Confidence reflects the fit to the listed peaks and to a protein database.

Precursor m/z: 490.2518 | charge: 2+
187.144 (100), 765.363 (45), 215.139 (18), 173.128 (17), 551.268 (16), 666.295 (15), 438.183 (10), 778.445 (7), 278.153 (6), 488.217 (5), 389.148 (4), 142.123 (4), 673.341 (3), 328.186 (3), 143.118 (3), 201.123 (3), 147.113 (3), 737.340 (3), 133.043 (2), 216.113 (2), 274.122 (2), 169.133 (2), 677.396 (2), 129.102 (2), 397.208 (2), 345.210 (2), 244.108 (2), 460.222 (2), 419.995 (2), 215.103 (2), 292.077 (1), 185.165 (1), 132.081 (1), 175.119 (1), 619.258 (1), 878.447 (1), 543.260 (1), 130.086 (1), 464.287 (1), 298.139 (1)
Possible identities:
1. TIVDLC[Carbamidomethyl]MK [0.99]
Calculated mass: 978.4878 Da
Matched intensity: 79%
Bond coverage: 7 of 7
Taxon: Phaffia rhodozyma
Observed mass: 978.489 Da
Order not fixed by the main ion series: none
Interpreted peaks: y1-H2O at 129.102 | y1-NH3 at 130.086 | imm(C(cam)) at 133.043 | y1 at 147.113 | a2 at 187.144 | VD internal at 215.103 | b2 at 215.139 | LC[Carbamidomethyl] internal at 274.122 | y2 at 278.153 | C[Carbamidomethyl]M internal at 292.077 | IVD internal at 328.186 | DLC[Carbamidomethyl] internal at 389.148 | y3 at 438.183 | VDLC[Carbamidomethyl] internal at 488.217 | y4 at 551.268 | y5 at 666.295 | y6 at 765.363 | y7 at 878.447

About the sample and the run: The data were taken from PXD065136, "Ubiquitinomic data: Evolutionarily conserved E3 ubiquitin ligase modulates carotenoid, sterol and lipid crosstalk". This sample is of Phaffia rhodozyma origin. Recorded for this sample: strain: CBS 6938; material: cells; time: 12 h culture; extract: K-ε-GG ubiquitin remnant peptide enrichment. The proteins were cleaved with trypsin. Instrument used: Q Exactive HF-X. Fragmentation used: HCD.